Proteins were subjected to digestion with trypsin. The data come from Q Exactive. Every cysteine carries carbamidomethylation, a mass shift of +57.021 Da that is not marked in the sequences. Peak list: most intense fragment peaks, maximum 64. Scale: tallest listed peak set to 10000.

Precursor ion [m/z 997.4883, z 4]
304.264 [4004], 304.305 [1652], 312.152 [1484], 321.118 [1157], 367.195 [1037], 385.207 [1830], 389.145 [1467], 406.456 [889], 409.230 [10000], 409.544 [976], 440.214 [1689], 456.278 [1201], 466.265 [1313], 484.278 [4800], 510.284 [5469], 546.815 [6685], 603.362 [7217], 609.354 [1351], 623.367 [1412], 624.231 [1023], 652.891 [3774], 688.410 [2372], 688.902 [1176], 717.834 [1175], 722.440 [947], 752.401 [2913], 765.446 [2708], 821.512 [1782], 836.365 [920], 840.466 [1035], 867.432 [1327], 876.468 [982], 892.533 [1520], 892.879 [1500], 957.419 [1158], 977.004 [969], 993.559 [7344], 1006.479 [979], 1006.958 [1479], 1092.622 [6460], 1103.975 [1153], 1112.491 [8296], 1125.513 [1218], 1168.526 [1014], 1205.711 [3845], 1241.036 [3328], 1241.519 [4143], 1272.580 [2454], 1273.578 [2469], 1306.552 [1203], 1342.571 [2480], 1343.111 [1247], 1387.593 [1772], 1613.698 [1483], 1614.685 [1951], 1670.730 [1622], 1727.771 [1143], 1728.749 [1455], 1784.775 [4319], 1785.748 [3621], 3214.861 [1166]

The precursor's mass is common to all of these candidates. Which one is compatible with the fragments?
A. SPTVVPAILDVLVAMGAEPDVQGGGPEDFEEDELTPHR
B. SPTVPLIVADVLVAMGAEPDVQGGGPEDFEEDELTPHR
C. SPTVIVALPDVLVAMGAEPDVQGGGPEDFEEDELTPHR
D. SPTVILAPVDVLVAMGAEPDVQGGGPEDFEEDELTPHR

Choose A, SPTVVPAILDVLVAMGAEPDVQGGGPEDFEEDELTPHR. The matched b and y ions number 22 for A, 20 for B, 20 for C and 20 for D.

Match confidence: 98%
Explained peaks: internal PDV 312.152, b4-H2O 367.195, b4 385.207, internal MGAE 389.145, y3 409.230, internal PDVQ 440.214, a5 456.278, b5-H2O 466.265, b5 484.278, y4 510.284, y5 623.367, y6 752.401, b8 765.446, y7 867.432, y16^2 892.879, b10 993.559, b11 1092.622, y20-NH3^2 1103.975, y20^2 1112.491, y9 1125.513, b12 1205.711, y23^2 1241.036, y10 1272.580, y10 13C 1273.578, y24^2 1306.552, y11 1387.593, y13 1613.698, y14 1670.730, y15 1727.771, y16 1784.775